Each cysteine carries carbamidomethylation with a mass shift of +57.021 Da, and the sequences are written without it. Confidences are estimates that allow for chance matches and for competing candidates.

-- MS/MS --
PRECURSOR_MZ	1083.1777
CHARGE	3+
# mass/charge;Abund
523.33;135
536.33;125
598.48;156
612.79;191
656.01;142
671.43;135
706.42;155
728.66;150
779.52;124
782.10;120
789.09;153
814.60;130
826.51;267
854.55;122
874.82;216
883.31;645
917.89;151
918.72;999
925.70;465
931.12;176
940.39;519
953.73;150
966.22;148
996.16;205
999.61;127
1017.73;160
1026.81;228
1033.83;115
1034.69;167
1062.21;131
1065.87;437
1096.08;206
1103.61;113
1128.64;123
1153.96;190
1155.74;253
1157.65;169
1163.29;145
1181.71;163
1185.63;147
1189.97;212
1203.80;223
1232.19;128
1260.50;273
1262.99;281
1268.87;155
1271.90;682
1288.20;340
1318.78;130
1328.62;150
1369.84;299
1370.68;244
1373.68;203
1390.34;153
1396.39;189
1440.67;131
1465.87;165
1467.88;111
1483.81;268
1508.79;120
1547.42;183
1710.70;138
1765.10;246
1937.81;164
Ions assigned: y8 = 854.55, y9 +A = 925.70, y13²⁺ = 656.01, y17 = 1765.10, y17²⁺ = 883.31, y18²⁺ +N = 940.39, y24²⁺ = 1271.90, y25²⁺ +I = 1328.62, b6 = 706.42, b10 = 1185.63, b12 +AI = 1369.84, b13 +N = 1483.81, b24²⁺ = 1318.78, b29²⁺ = 1547.42, a10 = 1157.65, b12 13C = 1370.68
Candidate sequences:
1) GDEQYIFGDCAINPELDSQGLAEIAVESAK(+8) (0.90)
Molecular formula: C133[13C]6H215N33[15N]2O52S | Theoretical neutral mass: 3246.5118 Da | Organism: Staphylococcus aureus | Observed mass: 3246.511 Da

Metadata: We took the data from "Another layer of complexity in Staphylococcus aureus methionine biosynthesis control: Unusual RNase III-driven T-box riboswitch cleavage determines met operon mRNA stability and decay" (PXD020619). Sample from Staphylococcus aureus subsp. aureus str. Newman. Sample details: strain: Newman; material: cells; medium: chemically defined medium without methionine; treatment: methionine addition after methionine deprivation; dose: 10 mM methionine. Digestion was done with trypsin. The fragment scans are low resolution (about ±0.5 m/z).